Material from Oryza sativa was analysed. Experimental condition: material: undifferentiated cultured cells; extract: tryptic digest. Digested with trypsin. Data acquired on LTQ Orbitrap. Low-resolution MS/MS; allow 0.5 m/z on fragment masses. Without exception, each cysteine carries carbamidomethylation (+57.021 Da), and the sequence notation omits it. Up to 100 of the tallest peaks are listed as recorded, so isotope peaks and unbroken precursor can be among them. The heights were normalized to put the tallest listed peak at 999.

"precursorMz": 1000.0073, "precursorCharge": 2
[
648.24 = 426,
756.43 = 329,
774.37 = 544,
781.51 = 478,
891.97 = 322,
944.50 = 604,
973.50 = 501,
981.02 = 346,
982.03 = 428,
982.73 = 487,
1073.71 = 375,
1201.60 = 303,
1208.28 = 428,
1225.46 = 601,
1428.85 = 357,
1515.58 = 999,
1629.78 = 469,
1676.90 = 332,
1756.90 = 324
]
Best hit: NQQISNLQEAVENLEAAK - strong
Mods: none
Formula: C83H139N25O32
Monoisotopic mass: 1998.0018 Da
Error: -0.9 ppm
Explained intensity: 53%
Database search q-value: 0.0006
Source protein: NAB domain-containing protein (OsJ_02876, B9EYF0)
Position in protein: 598-615
Peak identities: 774.37 y7, 781.51 b7-NH3, 944.50 y9, 1073.71 y10, 1201.60 y11, 1225.46 b11, 1428.85 y13, 1515.58 y14, 1756.90 y16